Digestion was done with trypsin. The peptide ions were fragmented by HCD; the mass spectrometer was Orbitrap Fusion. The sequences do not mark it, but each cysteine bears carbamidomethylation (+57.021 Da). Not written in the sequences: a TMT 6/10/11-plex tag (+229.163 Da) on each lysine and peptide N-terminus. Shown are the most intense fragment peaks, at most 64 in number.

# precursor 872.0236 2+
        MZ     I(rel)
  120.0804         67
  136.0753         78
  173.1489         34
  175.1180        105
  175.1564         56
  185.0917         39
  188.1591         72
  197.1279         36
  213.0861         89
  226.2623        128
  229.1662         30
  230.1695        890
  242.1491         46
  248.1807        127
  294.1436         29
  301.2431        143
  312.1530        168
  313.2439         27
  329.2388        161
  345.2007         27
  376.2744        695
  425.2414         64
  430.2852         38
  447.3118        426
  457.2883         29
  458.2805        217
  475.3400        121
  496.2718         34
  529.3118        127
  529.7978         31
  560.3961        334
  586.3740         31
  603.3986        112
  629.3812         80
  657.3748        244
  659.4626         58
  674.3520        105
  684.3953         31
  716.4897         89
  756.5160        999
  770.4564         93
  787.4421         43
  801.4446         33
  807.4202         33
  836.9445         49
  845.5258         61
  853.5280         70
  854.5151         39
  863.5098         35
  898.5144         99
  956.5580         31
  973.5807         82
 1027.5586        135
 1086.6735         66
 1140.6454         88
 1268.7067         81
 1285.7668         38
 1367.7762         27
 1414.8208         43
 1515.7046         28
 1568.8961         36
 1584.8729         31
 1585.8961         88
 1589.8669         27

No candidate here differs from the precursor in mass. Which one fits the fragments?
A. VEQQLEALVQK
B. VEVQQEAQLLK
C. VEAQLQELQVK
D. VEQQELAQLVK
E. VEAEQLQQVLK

C, which is VEAQLQELQVK.

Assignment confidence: near certain
Explained peaks: 230.17 [cleaved tag]; 301.24 [a1]; 329.24 [b1]; 376.27 [y1]; 430.29 [a2]; 458.28 [b2]; 475.34 [y2]; 529.31 [b3]; 586.37 [y3-NH3]; 603.40 [y3]; 629.38 [a4]; 657.37 [b4]; 716.49 [y4]; 770.46 [b5]; 845.53 [y5]; 863.51 [p-NH3++]; 898.51 [b6]; 956.56 [y6-NH3]; 973.58 [y6]; 1027.56 [b7]; 1086.67 [y7]; 1140.65 [b8]; 1268.71 [b9]; 1285.77 [y9]; 1367.78 [b10]; 1414.82 [y10]